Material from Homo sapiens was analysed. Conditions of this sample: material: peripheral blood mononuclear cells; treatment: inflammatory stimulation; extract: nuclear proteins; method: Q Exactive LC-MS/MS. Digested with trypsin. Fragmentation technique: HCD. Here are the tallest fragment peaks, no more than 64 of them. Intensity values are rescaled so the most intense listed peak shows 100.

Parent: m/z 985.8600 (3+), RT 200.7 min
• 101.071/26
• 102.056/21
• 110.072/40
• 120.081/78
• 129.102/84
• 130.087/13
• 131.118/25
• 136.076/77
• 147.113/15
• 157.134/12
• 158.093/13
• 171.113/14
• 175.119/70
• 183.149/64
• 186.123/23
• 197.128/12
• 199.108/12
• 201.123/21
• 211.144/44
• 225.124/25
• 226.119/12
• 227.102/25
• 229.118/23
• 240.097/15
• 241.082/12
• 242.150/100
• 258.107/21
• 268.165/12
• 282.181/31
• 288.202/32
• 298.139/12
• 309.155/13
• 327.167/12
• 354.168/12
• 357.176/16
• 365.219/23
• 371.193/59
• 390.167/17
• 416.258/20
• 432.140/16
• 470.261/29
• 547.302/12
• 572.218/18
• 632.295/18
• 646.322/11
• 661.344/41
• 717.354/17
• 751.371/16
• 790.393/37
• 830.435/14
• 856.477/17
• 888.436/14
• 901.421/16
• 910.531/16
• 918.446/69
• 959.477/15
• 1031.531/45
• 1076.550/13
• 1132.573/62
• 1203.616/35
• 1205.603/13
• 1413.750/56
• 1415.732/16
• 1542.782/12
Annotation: [(101.071, "imm. Q"), (102.056, "imm. E"), (136.076, "imm. Y"), (158.093, "y_1-NH3"), (175.119, "y_1"), (183.149, "int(PL-CO)"), (186.123, "int(GK)"), (199.108, "int(PE-CO)"), (201.123, "int(EV-CO)"), (211.144, "int(PL)"), (225.124, "b_2-NH3"), (227.102, "int(PE)"), (229.118, "int(EV)"), (240.097, "int(QE-H2O)"), (242.150, "b_2"), (258.107, "int(QE)"), (282.181, "int(PLA)"), (288.202, "y_2"), (298.139, "int(APE)"), (354.168, "b_3-NH3"), (357.176, "int(QEV)"), (371.193, "b_3"), (390.167, "int(PEY)"), (416.258, "y_3"), (470.261, "b_4"), (547.302, "y_4"), (632.295, "int(PEYLE)"), (661.344, "y_5"), (790.393, "y_6"), (901.421, "y_7-NH3"), (910.531, "b_9"), (918.446, "y_7"), (1031.531, "y_8"), (1132.573, "y_9"), (1203.616, "y_10"), (1413.750, "y_12"), (1542.782, "y_13")]
Suggested sequence: LQEVIAGKAPEYLEPLATLQENMQIR as its M+1 isotope - 0.90
Cleavages seen: 16 of 25; Protein: Breast cancer metastasis-suppressor 1-like protein (BRMS1L, Q5PSV4); Species: Homo sapiens; Precursor neutral mass: 2954.558 Da (M+1 peak); Residues whose order the peaks leave open: L1-Q2, I5-A9, P10-L13, P15-L16